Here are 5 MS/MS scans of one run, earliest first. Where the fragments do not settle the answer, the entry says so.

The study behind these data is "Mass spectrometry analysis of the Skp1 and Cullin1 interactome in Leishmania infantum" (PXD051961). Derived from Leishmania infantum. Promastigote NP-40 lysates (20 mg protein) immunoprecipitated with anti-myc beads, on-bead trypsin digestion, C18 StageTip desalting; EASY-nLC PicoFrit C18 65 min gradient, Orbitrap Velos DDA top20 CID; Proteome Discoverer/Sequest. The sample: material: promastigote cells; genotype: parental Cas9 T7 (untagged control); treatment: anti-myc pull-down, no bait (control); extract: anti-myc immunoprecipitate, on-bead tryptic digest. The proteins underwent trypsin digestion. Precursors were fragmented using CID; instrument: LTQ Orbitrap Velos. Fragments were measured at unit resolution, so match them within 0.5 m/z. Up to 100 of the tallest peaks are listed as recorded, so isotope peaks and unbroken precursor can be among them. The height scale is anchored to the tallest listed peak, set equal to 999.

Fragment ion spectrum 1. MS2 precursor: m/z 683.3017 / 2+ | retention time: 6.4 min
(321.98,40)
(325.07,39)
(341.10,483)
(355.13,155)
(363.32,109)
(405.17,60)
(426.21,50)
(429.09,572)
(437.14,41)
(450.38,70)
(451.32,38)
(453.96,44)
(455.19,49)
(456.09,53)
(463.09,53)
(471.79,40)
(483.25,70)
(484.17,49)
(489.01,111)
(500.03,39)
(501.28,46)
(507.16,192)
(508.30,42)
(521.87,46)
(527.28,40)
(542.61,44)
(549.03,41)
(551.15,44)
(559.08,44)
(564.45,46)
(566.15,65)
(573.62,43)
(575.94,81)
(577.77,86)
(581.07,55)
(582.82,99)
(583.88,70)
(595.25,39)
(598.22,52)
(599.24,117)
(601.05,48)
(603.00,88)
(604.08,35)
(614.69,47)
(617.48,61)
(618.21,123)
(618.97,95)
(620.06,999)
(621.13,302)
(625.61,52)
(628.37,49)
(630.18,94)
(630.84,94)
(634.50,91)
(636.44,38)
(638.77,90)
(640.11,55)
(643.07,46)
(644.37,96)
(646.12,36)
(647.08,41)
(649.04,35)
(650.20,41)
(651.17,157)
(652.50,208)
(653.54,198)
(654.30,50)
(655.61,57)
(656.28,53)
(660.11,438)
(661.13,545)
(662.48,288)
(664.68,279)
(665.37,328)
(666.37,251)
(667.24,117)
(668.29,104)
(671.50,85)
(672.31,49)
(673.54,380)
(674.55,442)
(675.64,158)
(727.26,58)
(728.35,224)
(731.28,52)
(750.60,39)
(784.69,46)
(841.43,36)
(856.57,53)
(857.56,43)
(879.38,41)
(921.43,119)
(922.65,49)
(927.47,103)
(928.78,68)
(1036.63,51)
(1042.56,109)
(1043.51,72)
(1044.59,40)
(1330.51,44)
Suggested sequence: EAENGDELGSSTR via the M+1 peak [near certain, 99%]
Source protein: Small_myristoylated_protein_4_-_putative (LINF_200018000, A0A6L0XH69)
Species: Leishmania infantum
Order not fixed by the main ion series: E3-N4, D6-E7, S11-R13
Assigned peaks: [(363.32, "y3"), (450.38, "y4"), (507.16, "y5"), (620.06, "y6"), (921.43, "y9"), (582.82, "y11++"), (618.21, "y12++"), (501.28, "b5"), (731.28, "y7-H2O"), (426.21, "b4-H2O"), (483.25, "b5-H2O"), (598.22, "b6-H2O"), (599.24, "b6-NH3"), (727.26, "b7-H2O"), (728.35, "b7-NH3"), (841.43, "b8-NH3"), (673.54, "prec-H2O++"), (508.30, "y5 iso1"), (621.13, "y6 iso1")]

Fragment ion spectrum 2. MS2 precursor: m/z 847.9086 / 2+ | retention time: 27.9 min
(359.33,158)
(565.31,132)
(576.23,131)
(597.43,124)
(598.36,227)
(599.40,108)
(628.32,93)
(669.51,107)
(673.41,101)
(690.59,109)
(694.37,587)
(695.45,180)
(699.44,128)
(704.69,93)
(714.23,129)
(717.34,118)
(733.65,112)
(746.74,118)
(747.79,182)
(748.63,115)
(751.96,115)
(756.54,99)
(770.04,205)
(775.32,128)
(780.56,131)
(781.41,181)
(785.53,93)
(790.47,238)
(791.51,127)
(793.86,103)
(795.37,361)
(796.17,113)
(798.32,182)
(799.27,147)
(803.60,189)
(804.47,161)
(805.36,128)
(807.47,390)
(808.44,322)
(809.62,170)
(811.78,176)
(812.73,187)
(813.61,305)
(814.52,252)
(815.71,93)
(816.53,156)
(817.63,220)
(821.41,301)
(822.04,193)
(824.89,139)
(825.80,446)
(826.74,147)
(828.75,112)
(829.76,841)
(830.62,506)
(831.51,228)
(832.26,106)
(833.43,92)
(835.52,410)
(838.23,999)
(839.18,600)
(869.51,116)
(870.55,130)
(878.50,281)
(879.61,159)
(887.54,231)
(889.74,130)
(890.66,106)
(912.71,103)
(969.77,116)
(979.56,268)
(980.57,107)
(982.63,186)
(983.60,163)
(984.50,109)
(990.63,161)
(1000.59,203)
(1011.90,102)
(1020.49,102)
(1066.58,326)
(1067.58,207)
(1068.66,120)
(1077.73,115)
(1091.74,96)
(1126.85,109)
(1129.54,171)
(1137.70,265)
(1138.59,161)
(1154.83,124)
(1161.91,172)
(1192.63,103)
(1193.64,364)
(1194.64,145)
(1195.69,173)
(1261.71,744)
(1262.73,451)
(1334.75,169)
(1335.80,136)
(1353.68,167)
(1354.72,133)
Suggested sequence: ALENEASTAIEQDFR via the M+1 peak [near certain, 99%]
Source protein: Uncharacterized protein (LINJ_16_1280, A4HX20)
Species: Leishmania infantum
Order not fixed by the main ion series: A1-E5, Q12-R15
Assigned peaks: [(565.31, "y4"), (694.37, "y5"), (807.47, "y6"), (878.50, "y7"), (979.56, "y8"), (1066.58, "y9"), (1137.70, "y10"), (628.32, "b6"), (816.53, "b8"), (887.54, "b9"), (1000.59, "b10"), (1129.54, "b11"), (790.47, "y6-NH3"), (838.23, "prec-H2O++"), (695.45, "y5 iso1"), (791.51, "y6-NH3 iso1"), (879.61, "y7 iso1"), (980.57, "y8 iso1"), (1067.58, "y9 iso1"), (1138.59, "y10 iso1")]

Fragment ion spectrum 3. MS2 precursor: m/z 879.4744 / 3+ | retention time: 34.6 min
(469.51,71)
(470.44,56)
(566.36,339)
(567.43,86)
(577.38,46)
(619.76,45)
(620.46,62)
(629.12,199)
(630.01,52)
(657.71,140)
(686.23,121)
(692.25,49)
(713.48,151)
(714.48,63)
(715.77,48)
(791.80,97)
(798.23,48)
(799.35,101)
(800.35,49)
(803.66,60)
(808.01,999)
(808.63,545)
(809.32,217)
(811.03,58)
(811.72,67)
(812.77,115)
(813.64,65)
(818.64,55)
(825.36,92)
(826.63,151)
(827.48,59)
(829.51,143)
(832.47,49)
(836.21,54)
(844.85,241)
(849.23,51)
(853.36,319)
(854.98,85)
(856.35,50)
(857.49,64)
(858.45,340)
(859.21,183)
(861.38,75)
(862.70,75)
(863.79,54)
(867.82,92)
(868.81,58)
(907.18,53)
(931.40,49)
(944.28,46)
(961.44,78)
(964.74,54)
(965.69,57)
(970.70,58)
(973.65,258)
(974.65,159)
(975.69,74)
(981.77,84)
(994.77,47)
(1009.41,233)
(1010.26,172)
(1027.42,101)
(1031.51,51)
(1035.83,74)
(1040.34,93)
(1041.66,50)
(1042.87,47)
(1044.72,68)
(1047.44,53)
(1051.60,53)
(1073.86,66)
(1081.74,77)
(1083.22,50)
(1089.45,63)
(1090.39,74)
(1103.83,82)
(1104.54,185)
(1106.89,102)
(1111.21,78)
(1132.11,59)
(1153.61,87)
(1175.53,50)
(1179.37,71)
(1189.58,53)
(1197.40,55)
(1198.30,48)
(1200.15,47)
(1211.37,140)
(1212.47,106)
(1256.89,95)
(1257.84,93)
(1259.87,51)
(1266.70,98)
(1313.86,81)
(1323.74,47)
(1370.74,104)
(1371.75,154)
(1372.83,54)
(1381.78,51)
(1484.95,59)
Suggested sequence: EEVVQQLLTLNLEDAPLWAELGR [toss-up, 40%]
Assigned peaks: [(844.85, "y7"), (1256.89, "y11"), (629.12, "y11++"), (799.35, "y14++"), (713.48, "b6"), (826.63, "b7"), (1153.61, "b10"), (808.63, "b7-H2O"), (827.48, "b7 iso1"), (1257.84, "y11 iso1")]

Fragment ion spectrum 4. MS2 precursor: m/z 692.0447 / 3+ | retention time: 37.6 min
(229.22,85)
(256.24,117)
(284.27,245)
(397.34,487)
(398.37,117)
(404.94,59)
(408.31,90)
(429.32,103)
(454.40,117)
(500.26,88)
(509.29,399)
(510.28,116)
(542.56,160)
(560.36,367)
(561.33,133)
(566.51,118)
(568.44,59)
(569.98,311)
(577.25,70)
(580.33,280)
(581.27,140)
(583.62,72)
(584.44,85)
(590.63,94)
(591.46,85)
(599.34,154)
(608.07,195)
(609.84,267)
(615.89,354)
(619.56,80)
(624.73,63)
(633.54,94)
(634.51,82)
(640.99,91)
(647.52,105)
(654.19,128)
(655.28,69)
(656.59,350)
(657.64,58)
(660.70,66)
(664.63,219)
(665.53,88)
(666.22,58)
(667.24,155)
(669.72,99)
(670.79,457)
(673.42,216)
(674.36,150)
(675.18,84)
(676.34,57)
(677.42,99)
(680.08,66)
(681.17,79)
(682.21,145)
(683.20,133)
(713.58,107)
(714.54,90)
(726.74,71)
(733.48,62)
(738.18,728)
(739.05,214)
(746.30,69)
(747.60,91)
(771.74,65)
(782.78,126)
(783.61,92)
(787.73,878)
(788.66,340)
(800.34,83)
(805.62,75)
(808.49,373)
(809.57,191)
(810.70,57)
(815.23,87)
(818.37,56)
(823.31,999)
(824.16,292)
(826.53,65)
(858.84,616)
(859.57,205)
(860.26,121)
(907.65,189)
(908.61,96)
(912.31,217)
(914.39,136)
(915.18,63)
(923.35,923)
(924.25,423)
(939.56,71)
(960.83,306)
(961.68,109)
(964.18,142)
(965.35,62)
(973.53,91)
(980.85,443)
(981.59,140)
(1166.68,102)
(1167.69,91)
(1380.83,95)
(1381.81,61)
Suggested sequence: LDEAAVFLHGLVDIAPQHK via the M+1 peak [near certain, 99%]
Source protein: Tetratricopeptide_repeat_-_putative (LINF_210010900, A0A6L0XCD5)
Species: Leishmania infantum
Order not fixed by the main ion series: H9-L11, P16-Q17
Assigned peaks: [(284.27, "y2"), (509.29, "y4"), (580.33, "y5"), (808.49, "y7"), (404.94, "y7++"), (907.65, "y8"), (454.40, "y8++"), (608.07, "y11++"), (664.63, "y12++"), (738.18, "y13++"), (787.73, "y14++"), (823.31, "y15++"), (858.84, "y16++"), (923.35, "y17++"), (615.89, "y17+++"), (980.85, "y18++"), (654.19, "y18+++"), (229.22, "b2"), (429.32, "b4"), (500.26, "b5"), (599.34, "b6"), (746.30, "b7"), (859.57, "b8"), (1166.68, "b11"), (633.54, "b12++"), (1380.83, "b13"), (747.60, "b14++"), (964.18, "b18++"), (510.28, "y4 iso1"), (581.27, "y5 iso1"), (809.57, "y7 iso1"), (908.61, "y8 iso1"), (1167.69, "b11 iso1"), (1381.81, "b13 iso1")]

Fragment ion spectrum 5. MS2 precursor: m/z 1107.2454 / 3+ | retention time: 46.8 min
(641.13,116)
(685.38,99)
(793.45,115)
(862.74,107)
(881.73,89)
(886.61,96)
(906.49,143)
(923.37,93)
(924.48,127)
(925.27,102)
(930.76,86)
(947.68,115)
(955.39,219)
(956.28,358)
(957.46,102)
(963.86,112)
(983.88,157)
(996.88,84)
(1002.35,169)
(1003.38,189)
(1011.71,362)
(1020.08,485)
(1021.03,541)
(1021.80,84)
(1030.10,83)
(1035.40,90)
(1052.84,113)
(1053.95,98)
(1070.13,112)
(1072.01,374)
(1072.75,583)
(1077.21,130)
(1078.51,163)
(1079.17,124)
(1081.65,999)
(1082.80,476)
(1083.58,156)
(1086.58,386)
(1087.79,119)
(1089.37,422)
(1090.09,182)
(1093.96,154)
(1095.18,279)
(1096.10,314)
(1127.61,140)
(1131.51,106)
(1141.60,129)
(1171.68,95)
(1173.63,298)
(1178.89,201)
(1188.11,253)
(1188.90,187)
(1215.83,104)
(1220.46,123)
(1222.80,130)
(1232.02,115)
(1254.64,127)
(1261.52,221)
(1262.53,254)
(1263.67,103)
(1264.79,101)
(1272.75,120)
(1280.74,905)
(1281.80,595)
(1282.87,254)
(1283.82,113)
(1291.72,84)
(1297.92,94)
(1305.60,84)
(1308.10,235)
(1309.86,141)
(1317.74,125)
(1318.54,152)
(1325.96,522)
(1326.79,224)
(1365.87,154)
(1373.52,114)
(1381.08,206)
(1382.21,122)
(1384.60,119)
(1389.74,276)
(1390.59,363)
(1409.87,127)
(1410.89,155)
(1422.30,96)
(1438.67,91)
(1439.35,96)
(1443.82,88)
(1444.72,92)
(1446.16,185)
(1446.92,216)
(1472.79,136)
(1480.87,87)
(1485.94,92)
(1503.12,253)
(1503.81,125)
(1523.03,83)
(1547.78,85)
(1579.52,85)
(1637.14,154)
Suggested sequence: WELLQQM(ox)NVGTRPINLEPIFQ(deam)GYIDSLK [likely, 65%]; or WELLQQM(ox)NVGTRPIN(deam)LEPIFQGYIDSLK [long shot, 15%]
The fragments leave the site open.
Source protein: Keratin, type II cytoskeletal 2 epidermal (KRT2, P35908)
Species: Homo sapiens
Assigned peaks, assuming the first: [(924.48, "y8"), (1410.89, "y12"), (1081.65, "y19++"), (1188.11, "y21++"), (1325.96, "y23++"), (1389.74, "y24++"), (1446.16, "y25++"), (1503.12, "y26++"), (1472.79, "b12"), (1020.08, "b17++"), (1291.72, "b22++"), (1373.52, "b23++"), (906.49, "y8-H2O")]